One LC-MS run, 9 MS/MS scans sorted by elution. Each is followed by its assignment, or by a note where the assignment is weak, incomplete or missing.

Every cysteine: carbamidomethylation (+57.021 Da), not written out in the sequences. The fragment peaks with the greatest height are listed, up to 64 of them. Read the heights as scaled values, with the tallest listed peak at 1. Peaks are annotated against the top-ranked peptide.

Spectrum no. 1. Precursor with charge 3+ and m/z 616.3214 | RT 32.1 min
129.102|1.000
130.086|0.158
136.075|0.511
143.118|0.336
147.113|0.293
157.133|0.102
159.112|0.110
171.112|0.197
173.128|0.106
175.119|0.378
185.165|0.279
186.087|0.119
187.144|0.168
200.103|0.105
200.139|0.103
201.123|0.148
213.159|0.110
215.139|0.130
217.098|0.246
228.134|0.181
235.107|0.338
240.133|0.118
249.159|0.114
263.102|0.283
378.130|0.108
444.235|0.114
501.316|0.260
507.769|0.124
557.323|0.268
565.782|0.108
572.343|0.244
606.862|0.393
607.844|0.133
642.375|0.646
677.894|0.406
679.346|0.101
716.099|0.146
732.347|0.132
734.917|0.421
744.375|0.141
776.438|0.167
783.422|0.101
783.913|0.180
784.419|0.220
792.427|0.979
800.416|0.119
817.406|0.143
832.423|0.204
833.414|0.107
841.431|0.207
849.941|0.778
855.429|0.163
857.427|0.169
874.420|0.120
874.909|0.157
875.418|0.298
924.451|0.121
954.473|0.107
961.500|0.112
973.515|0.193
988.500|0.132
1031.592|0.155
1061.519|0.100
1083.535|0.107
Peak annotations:
143.118,internal AV-28
171.112,internal AV
175.119,y(1)
185.165,internal VI-28
186.087,internal NA
213.159,internal VI
235.107,a(2)
263.102,b(2)
378.130,b(3)
444.235,y(7)^2
501.316,y(4)
557.323,y(9)^2
606.862,y(10)^2
642.375,y(11)^2
677.894,y(12)^2
734.917,y(13)^2
783.422,y(14)-18^2
783.913,y(14)-17^2
784.419,y(14)-17^2 iso1
792.427,y(14)^2
841.431,y(15)-17^2
849.941,y(15)^2
Putative peptide: FDDNAAVIIRDDKTPR picked at isotope +1
Match probability: 0.99
Calculated mass: 1844.9381 Da

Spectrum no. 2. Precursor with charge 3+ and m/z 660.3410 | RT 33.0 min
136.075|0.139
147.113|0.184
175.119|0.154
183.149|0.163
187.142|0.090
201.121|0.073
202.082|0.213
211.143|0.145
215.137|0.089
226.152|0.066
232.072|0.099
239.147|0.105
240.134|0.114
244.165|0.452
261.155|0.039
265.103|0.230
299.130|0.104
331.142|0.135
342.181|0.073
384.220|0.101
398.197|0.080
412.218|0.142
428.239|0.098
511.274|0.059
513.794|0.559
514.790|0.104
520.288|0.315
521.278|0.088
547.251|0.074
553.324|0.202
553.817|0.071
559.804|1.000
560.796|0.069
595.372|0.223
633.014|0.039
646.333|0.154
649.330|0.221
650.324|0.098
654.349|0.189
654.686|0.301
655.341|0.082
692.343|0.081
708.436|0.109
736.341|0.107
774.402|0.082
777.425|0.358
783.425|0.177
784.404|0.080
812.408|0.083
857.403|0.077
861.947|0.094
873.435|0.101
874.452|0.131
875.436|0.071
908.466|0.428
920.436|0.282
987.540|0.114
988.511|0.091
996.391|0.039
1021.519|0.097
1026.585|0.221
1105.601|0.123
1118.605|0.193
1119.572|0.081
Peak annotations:
147.113,y(1)
428.239,b(7)-18^2
521.278,b(9)-17^2
646.333,b(5)
736.341,y(6)
920.436,y(8)
987.540,b(8)
Putative peptide: RFNEVKVNAPSPEDTFK picked at isotope +1
Match probability: 0.50
Not ruled out: none of these - 0.50

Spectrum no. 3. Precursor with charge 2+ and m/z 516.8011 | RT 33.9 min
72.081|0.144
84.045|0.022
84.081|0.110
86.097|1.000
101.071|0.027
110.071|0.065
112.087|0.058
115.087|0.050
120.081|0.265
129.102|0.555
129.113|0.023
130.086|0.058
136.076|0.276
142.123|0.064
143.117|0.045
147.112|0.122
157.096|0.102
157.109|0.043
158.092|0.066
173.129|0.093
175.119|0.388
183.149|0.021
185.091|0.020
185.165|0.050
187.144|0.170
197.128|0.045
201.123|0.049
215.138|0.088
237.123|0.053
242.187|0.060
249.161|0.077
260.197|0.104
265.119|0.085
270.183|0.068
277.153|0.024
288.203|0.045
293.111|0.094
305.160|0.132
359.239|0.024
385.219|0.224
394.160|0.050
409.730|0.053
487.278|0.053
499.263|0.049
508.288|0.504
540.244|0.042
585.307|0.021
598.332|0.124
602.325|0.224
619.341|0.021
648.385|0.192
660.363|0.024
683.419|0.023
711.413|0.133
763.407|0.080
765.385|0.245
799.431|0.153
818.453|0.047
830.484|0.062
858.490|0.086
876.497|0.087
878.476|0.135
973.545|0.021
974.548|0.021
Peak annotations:
72.081,Imm-V
86.097,Imm-L/I
112.087,Imm-R-17
120.081,Imm-F
129.113,a(1)
157.109,y(1)-18
158.092,y(1)-17
175.119,y(1)
305.160,y(2)-17
385.219,b(3)
499.263,b(4)
508.288,precursor-17^2
598.332,b(5)
648.385,y(5)
683.419,a(6)
711.413,b(6)
763.407,y(6)
830.484,a(7)
858.490,b(7)
876.497,y(7)
Putative peptide: RIDNVIFR
Match probability: 0.99
Calculated mass: 1031.5876 Da
Precursor mass error: +0.0 ppm

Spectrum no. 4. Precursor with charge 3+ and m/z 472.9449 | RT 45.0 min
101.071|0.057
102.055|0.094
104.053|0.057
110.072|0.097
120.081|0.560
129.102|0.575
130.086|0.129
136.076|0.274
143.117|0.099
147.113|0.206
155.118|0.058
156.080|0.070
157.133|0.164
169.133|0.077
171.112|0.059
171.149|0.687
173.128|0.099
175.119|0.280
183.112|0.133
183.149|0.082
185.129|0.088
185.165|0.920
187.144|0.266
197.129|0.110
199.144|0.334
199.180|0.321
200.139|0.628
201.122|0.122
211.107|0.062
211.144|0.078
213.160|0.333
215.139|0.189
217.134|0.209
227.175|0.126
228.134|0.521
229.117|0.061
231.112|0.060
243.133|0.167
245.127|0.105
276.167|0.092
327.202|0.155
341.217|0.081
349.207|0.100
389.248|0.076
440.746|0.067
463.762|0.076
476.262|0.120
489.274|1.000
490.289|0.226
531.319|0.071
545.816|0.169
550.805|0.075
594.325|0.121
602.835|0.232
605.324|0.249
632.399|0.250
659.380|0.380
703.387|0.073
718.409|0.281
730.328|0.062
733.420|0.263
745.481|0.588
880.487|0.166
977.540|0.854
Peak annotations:
120.081,Imm-F
173.128,internal IS-28
175.119,y(1)
183.112,internal IS-18
183.149,internal LP-28
185.165,a(2)
187.144,internal TI-28
197.129,internal TI-18
200.139,internal LN-28
201.122,internal IS
211.144,internal LP
213.160,b(2)
215.139,internal TI
228.134,internal LN
245.127,y(2)-17
327.202,b(3)
341.217,internal LNL
440.746,y(7)^2
489.274,y(8)^2
545.816,y(9)^2
594.325,y(10)-17^2
602.835,y(10)^2
605.324,y(5)
659.380,y(11)^2
733.420,y(6)
880.487,y(7)
977.540,y(8)
Putative peptide: VLNLPFKD[+14.0157]TISR
Match probability: 0.50
Not ruled out: VLNLPFKDTISR[+14.0157] - 0.20; none of these - 0.30
The doubt is over which residue is modified.

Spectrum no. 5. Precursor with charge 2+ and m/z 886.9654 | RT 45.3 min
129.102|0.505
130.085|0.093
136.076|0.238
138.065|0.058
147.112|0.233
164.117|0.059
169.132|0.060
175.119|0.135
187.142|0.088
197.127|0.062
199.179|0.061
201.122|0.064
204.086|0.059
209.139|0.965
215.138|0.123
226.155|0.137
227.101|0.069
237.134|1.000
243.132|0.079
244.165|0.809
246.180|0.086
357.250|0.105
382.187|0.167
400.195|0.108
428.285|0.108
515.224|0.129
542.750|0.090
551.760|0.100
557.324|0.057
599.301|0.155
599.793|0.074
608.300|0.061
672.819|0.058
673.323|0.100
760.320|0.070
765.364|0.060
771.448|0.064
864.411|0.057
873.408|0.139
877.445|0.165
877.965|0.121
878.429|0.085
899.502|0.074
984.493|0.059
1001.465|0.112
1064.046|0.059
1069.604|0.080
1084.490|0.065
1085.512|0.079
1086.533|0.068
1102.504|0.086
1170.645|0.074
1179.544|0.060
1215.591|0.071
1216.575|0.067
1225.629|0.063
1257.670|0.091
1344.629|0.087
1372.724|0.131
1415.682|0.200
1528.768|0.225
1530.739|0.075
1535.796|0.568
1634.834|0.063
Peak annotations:
129.102,y(1)-18
130.085,y(1)-17
136.076,Imm-Y
147.112,y(1)
187.142,internal TL-28
197.127,internal TL-18
209.139,a(2)
215.138,internal TL
226.155,y(2)-18
237.134,b(2)
243.132,internal LE
244.165,y(2)
357.250,y(3)
382.187,b(3)-18
400.195,b(3)
428.285,y(4)
515.224,b(4)
542.750,b(10)-18^2
551.760,b(10)^2
557.324,y(5)
599.301,b(11)-18^2
599.793,b(11)-17^2
608.300,b(11)^2
672.819,b(12)^2
673.323,b(12)^2 iso1
760.320,b(7)
771.448,y(7)
873.408,b(8)
877.445,precursor-18^2
877.965,precursor-17^2
1001.465,b(9)
1084.490,b(10)-18
1102.504,b(10)
1215.591,b(11)
1344.629,b(12)
1372.724,y(13)
1415.682,b(13)
1528.768,b(14)
1535.796,y(14)
1634.834,y(15)
Putative peptide: HVYDSTGIQTLEALPK picked at isotope +1
Match probability: 0.99
Calculated mass: 1770.9152 Da

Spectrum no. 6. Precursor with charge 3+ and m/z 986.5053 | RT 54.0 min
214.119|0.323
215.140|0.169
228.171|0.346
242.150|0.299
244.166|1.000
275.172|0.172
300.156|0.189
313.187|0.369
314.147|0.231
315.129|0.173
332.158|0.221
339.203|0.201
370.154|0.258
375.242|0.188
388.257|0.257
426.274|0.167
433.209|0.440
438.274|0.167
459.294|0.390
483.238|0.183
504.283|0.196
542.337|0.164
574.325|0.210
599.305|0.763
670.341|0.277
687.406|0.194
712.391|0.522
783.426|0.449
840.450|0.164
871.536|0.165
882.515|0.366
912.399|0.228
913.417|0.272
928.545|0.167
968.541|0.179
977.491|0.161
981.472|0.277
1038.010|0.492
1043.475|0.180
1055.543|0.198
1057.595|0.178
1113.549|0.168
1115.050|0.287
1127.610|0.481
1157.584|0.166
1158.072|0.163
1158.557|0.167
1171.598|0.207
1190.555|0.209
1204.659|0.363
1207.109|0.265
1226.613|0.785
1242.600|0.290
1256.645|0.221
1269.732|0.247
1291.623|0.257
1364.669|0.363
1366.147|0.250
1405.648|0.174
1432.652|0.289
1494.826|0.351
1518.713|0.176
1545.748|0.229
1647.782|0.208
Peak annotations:
214.119,internal VGG
228.171,b(2)
242.150,internal GAI
244.166,y(2)
313.187,internal VVGG
339.203,internal GAIP
375.242,b(3)
504.283,b(4)
542.337,y(6)
928.545,y(10)
1057.595,y(11)
1158.072,b(20)^2
1204.659,y(12)
1226.613,y(23)^2
1291.623,b(24)-17^2
1364.669,y(25)^2
Putative peptide: VKFEPMDANGEELYKFESTVVGGAIPK picked at isotope +2
Match probability: 0.85
Not ruled out: none of these - 0.15
Calculated mass: 2954.4736 Da

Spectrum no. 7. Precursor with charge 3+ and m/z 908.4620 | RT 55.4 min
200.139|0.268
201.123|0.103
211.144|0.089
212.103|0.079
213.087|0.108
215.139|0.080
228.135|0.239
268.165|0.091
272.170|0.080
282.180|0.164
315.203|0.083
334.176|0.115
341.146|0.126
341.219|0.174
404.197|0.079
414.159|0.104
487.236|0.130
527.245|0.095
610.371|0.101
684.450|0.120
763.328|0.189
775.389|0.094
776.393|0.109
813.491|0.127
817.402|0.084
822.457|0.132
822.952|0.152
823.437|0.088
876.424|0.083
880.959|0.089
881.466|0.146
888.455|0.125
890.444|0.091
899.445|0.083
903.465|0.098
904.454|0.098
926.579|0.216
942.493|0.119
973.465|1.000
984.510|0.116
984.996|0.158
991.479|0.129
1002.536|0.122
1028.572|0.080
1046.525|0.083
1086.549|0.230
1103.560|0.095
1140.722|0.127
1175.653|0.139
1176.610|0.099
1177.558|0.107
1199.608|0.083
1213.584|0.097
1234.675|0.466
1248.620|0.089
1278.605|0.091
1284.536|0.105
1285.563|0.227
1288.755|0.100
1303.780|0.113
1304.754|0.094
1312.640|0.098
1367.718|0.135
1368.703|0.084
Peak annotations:
200.139,a(2)
228.135,b(2)
282.180,internal PAI
341.146,internal GDPA
341.219,b(3)
404.197,y(3)
487.236,y(8)^2
763.328,y(6)
876.424,y(7)
903.465,b(9)-18
973.465,y(8)
1002.536,b(10)-18
1086.549,y(9)
1367.718,y(12)
Putative peptide: NIIFSSSATVYGDPAIIPITEECPK picked at isotope +1
Match probability: 0.90
Calculated mass: 2721.3571 Da

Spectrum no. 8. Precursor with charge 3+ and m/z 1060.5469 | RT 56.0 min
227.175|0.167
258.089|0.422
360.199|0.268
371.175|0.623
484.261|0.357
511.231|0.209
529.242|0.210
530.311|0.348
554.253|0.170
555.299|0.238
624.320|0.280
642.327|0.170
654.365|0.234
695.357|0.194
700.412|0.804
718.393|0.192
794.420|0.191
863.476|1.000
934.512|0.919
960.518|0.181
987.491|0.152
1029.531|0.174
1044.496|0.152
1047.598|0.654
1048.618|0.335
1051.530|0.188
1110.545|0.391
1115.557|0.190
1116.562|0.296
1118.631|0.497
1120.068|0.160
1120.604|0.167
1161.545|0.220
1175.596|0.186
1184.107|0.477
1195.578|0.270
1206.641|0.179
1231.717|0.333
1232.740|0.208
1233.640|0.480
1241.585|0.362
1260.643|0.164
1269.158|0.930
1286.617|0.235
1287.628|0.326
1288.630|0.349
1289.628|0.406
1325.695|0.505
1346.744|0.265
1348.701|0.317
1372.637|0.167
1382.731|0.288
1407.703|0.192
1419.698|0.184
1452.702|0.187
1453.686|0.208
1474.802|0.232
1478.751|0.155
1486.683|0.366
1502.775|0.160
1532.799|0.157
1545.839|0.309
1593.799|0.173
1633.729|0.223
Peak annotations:
227.175,internal LI
258.089,internal PC
360.199,y(4)
371.175,internal PCL
484.261,internal PCLI
511.231,b(5)-18
529.242,b(5)
530.311,y(6)
555.299,internal PCLIA
624.320,b(6)-18
642.327,b(6)
654.365,internal PCLIAV
695.357,b(7)-18
700.412,y(8)
794.420,b(8)-18
863.476,y(9)
934.512,y(10)
1047.598,y(11)
1051.530,b(10)-18
1118.631,y(12)
1175.596,y(23)-17^2
1184.107,y(23)^2
1231.717,y(13)
1233.640,y(24)^2
1260.643,y(25)-17^2
1269.158,y(25)^2
1325.695,y(26)^2
1346.744,y(14)
1474.802,y(15)
1502.775,b(30)^2
1545.839,y(16)
Putative peptide: GTPCLIAVEQDYTGKAQDLALAYGLGIGGAR picked at isotope +1
Match probability: 0.99
Calculated mass: 3177.6128 Da

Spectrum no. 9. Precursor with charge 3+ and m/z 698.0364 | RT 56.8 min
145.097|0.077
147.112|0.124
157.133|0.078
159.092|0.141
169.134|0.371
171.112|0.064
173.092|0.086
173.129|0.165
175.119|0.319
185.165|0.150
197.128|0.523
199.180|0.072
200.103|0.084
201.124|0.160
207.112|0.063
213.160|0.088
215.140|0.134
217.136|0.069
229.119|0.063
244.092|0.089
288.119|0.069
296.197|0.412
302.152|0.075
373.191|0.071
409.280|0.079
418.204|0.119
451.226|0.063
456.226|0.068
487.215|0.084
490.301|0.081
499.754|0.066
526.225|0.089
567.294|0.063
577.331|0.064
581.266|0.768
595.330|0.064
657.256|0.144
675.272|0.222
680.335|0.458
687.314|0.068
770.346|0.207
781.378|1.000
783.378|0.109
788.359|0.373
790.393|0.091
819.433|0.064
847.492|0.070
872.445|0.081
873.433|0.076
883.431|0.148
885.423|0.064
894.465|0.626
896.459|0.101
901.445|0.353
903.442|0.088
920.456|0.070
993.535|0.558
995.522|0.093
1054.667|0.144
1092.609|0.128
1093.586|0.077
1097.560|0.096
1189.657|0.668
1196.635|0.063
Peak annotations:
145.097,a(2)
169.134,internal PV-28
173.092,b(2)
173.129,internal TV-28
175.119,y(1)
185.165,internal VI-28
197.128,internal PV
200.103,internal QA
201.124,internal TV
213.160,internal VI
215.140,internal IT
244.092,internal DQ
288.119,b(3)
296.197,internal PVV
302.152,internal GMI
373.191,internal AGMI
409.280,internal IPVV
418.204,y(3)
487.215,b(5)
526.225,b(6)-18
581.266,y(4)
595.330,y(10)^2
675.272,b(7)
680.335,y(5)
770.346,b(8)-18
781.378,y(6)
788.359,b(8)
883.431,b(9)-18
894.465,y(7)
901.445,b(9)
993.535,y(8)
1092.609,y(9)
1097.560,b(11)
1189.657,y(10)
1196.635,b(12)
Putative peptide: TADQAGMIIPVVITVYQDR picked at isotope +2
Match probability: 0.99
Calculated mass: 2089.0878 Da

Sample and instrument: Peptides were generated by digestion with trypsin.